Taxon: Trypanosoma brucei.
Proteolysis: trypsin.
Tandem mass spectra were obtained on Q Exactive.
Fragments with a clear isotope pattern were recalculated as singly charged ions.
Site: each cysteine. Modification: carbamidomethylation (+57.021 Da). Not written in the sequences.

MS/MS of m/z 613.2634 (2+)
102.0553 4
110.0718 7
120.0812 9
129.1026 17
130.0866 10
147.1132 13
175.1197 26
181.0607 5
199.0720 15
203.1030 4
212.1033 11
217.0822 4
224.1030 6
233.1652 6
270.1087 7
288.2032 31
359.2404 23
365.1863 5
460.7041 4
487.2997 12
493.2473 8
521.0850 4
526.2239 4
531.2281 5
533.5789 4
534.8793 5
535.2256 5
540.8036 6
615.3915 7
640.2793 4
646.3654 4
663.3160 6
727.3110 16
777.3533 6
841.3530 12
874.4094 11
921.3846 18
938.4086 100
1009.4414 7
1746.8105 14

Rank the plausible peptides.
ESAPNSM[Oxidation]GASMK
ID confidence: confident

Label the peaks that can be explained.
m/z 102.0553: a1
m/z 129.1026: y1-H2O
m/z 130.0866: y1-NH3
m/z 147.1132: y1
m/z 199.0720: b2-H2O
m/z 212.1033: PN internal
m/z 217.0822: b2
m/z 270.1087: b3-H2O
m/z 365.1863: y3
m/z 460.7041: y9-H2O^2
m/z 493.2473: y5
m/z 640.2793: y6
m/z 663.3160: y7-CH4SO
m/z 727.3110: y7
m/z 777.3533: y8-CH4SO
m/z 841.3530: y8
m/z 874.4094: y9-CH4SO
m/z 921.3846: y9-NH3
m/z 938.4086: y9
m/z 1009.4414: y10

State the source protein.
60S ribosomal protein L12, putative (Tb09.211.4550, Q38D53), residues 170 to 181; it is shared, with other genes numbering 1.

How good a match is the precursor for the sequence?
Theoretical m/z 613.2630; mass error +0.6 ppm.

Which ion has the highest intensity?
m/z 938.4086 is y9: the last 9 residues (PNSMGASMK), charge 1+.

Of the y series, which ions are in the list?
y1, y3, y5, y6, y7, y8, y9 and y10.